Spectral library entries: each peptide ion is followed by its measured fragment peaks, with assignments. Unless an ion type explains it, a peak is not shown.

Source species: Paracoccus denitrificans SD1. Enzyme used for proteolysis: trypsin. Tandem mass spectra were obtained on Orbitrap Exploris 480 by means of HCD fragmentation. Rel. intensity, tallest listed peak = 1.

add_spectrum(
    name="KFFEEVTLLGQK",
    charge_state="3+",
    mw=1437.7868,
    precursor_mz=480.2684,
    mz=[101.071,102.055,120.081,129.102,130.086,147.113,173.129,183.112,186.088,187.144,199.180,201.123,215.139,227.175,257.161,258.144,267.148,275.172,276.171,277.120,295.144,299.171,315.165,332.193,406.161,423.239,432.218,441.224,445.277,474.266,524.290,534.272,552.281,553.228,558.361,642.380,653.328,659.408,681.324,752.393,758.482,762.378,780.393,863.430,881.442,994.532],
    intensity=[0.13,0.21,0.23,0.48,0.12,0.23,0.16,0.09,0.08,0.33,0.08,0.14,0.16,0.07,0.06,0.12,0.05,0.11,0.06,0.08,0.07,0.10,0.08,0.80,0.12,0.09,0.06,0.08,1.00,0.06,0.06,0.09,0.18,0.06,0.53,0.06,0.12,0.77,0.62,0.07,0.07,0.06,0.25,0.22,0.19,0.08],
    assignment=["imm Q","imm E","imm F","y1-H2O","y1-NH3","y1","int(VT-CO)","int(VT-H2O)","int(GQ)","int(TL-CO)","int(LL-CO)","int(VT)","int(TL)","int(LL)","y2-H2O","y2-NH3","int(FF-CO)","y2","b2","int(FE)","int(FF)","int(LGQ)","y3-NH3","y3","int(FEE)","b3","b7-H2O++","b7++","y4","precursor-H2O+++","a4","b4-H2O","b4","int(FFEE)","y5","y6-NH3","a5","y6","b5","a6","y7","b6-H2O","b6","b7-H2O","b7","b8"]
)
Confidence: 99%

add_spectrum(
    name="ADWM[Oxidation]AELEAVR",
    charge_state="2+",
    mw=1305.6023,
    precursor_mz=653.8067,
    mz=[102.055,104.053,159.077,159.091,175.119,187.071,191.085,219.079,274.120,274.186,302.113,334.122,345.224,355.136,373.150,435.737,449.147,467.739,474.268,520.185,528.776,552.261,560.776,587.350,591.223,621.810,698.385,716.393,787.430,870.467,934.464],
    intensity=[0.02,0.06,0.07,0.85,0.19,0.07,0.04,0.07,0.04,0.06,0.04,0.12,0.13,0.08,0.20,0.04,0.04,0.02,0.13,0.11,0.04,0.07,0.08,0.28,0.04,0.13,0.03,0.40,1.00,0.21,0.31],
    assignment=["imm E","imm M","a2","imm W","y1","b2","int(M[Oxidation]A-CO)","int(M[Oxidation]A)","int(DW-CO)","y2","int(DW)","int(WM[Oxidation])","y3","b3-H2O","b3","y8-CH4SO++","int(DWM[Oxidation])","y8++","y4","b4","y9-CH4SO++","y9-NH3++","y9++","y5","b5","precursor-CH4SO++","y6-H2O","y6","y7","y8-CH4SO","y8"]
)
Confidence: 99%

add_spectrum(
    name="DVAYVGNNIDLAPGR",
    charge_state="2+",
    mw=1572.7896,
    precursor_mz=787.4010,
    mz=[136.076,169.097,175.119,187.108,200.140,207.113,215.103,228.135,232.140,235.107,235.143,263.139,286.140,312.166,329.193,334.177,391.195,400.230,421.208,449.203,513.315,520.274,548.271,563.303,628.342,644.835,741.426,855.467,929.440,969.512,1009.507,1026.532,1108.579,1125.600,1288.664,1359.706],
    intensity=[0.23,0.02,0.09,0.24,0.02,0.09,0.45,0.02,0.03,0.13,0.10,0.04,0.85,0.04,0.66,0.04,0.02,0.26,0.10,0.33,0.19,0.02,0.05,0.03,0.24,0.02,0.10,0.10,0.02,0.13,0.08,1.00,0.05,0.56,0.14,0.07],
    assignment=["imm Y","int(AP)","y1","a2","int(NI-CO)","int(AY-CO)","b2","int(NI)","y2","int(AY)","int(YV-CO)","int(YV)","b3","y3-NH3","y3","int(VAY)","int(AYVG)","y4","a4","b4","y5","a5","b5","y11++","y6","y12++","y7","y8","b9-NH3","y9","y10-NH3","y10","y11-NH3","y11","y12","y13"]
)
Confidence: 99%

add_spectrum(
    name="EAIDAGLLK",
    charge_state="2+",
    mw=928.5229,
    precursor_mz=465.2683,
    mz=[84.045,84.081,86.097,102.055,129.102,130.087,147.113,157.133,173.092,183.076,185.129,201.087,201.123,229.118,242.150,242.186,244.092,260.197,296.160,300.155,357.176,365.229,411.187,430.302,501.341,539.245,616.366,729.451,800.487],
    intensity=[0.05,0.04,1.00,0.06,0.06,0.05,0.11,0.12,0.13,0.09,0.05,0.08,0.05,0.06,0.03,0.02,0.04,0.10,0.03,0.02,0.08,0.02,0.04,0.08,0.14,0.02,0.34,0.08,0.02],
    assignment=["imm E-H2O","imm K-NH3","imm L/I","a1","y1-H2O","y1-NH3","y1","int(AI-CO)","a2","b2-H2O","int(AI)","b2","int(ID-CO)","int(ID)","int(AGL)","y2-H2O","int(DAG)","y2","b3-H2O","int(AID)","int(IDAG)","y7++","b4-H2O","y4","y5","b6-H2O","y6","y7","y8"]
)
Confidence: 99%

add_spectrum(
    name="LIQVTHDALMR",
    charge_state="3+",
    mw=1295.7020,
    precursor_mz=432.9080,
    mz=[101.071,110.072,157.134,175.119,185.128,199.180,200.139,210.124,227.175,228.134,239.113,242.150,253.092,289.132,306.162,341.218,354.141,371.687,413.208,419.243,422.210,471.744,490.281,526.769,527.263,535.774,592.316,605.308,742.366,843.413,942.480],
    intensity=[0.16,0.27,0.03,0.23,0.03,1.00,0.23,0.08,0.13,0.08,0.07,0.16,0.03,0.03,0.06,0.03,0.04,0.34,0.03,0.06,0.26,0.13,0.24,0.46,0.87,0.13,0.12,0.36,0.24,0.42,0.13],
    assignment=["imm Q","imm H","int(AL-CO)","y1","int(AL)","a2","int(QV-CO)","y3++","b2","int(QV)","int(TH)","int(IQ)","int(HD)","y2-NH3","y2","int(IQV)","int(THD)","y6++","y7-H2O++","y3","y7++","y8++","y4","y9-H2O++","y9-NH3++","y9++","y10++","y5","y6","y7","y8"]
)
Confidence: 99%

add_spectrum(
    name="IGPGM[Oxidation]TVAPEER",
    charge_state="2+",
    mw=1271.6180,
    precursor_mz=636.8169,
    mz=[102.055,141.102,155.081,169.097,175.119,302.117,304.160,408.224,519.764,530.257,542.759,551.764,580.275,601.296,700.361,801.408,1005.454],
    intensity=[0.10,0.07,0.09,0.11,0.34,0.06,0.25,0.07,0.25,0.49,0.12,1.00,0.44,0.71,0.28,0.34,0.08],
    assignment=["imm E","int(AP-CO)","int(GP)","int(AP)","y1","int(PGM[Oxidation])","y2","b5-CH4SO","y10-CH4SO++","y4","y10-H2O++","y10++","y11++","y5","y6","y7","y9"]
)
Confidence: 99%